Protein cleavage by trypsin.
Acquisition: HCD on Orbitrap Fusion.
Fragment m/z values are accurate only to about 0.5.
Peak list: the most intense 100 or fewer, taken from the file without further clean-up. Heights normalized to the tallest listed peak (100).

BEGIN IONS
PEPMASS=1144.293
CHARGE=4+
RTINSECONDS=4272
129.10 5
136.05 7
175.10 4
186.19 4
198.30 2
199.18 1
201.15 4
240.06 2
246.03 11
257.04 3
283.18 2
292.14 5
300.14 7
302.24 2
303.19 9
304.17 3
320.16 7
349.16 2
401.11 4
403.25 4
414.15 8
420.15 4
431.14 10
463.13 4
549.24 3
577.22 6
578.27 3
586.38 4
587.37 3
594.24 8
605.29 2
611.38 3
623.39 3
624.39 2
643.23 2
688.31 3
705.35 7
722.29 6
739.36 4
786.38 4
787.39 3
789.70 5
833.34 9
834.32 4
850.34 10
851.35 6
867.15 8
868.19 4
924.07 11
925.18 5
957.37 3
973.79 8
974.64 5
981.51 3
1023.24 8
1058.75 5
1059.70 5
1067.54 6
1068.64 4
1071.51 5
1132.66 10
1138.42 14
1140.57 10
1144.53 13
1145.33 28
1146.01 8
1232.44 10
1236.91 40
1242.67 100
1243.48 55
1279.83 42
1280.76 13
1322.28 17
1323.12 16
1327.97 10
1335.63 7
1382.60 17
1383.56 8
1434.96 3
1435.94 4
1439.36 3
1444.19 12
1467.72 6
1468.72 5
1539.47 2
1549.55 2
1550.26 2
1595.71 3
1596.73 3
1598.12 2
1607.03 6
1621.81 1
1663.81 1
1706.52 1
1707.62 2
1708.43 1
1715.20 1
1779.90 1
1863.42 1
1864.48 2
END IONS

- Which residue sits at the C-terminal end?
  R = arginine.

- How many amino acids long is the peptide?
  Length: 40 residues.

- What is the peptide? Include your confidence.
  MNGQYQQPTDSLNNDNKYSLFAVVNHQGTLESGHYTSFIR
Match confidence: 98%
Other possibilities: nothing close

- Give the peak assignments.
  y1: 175.10
y5: 623.39
y6: 786.38
y9: 1067.54
y13: 1467.72
y14: 1595.71
y15 2+: 867.15
y16 2+: 924.07
y17 2+: 973.79
y18 2+: 1023.24
y19 2+: 1058.75
y25 2+: 1434.96
y33 3+: 1242.67
y35 3+: 1327.97
b2: 246.03
b3: 303.19
b4: 431.14
b5: 594.24
b6: 722.29
b7: 850.34
y5-H2O: 605.29
b4-NH3: 414.15
b5-NH3: 577.22
b7-NH3: 833.34
a12: 1335.63
y22 2+ or b11-H2O: 1232.44
immonium Y: 136.05
b5-NH3 iso1: 578.27
b7-NH3 iso1: 834.32
b7 iso1: 851.35
y9 iso1: 1068.64
y13 iso1: 1468.72
y14 iso1: 1596.73

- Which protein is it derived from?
  Ubiquitin carboxyl-terminal hydrolase 22 (USP22, Q9UPT9), residues 446 to 485.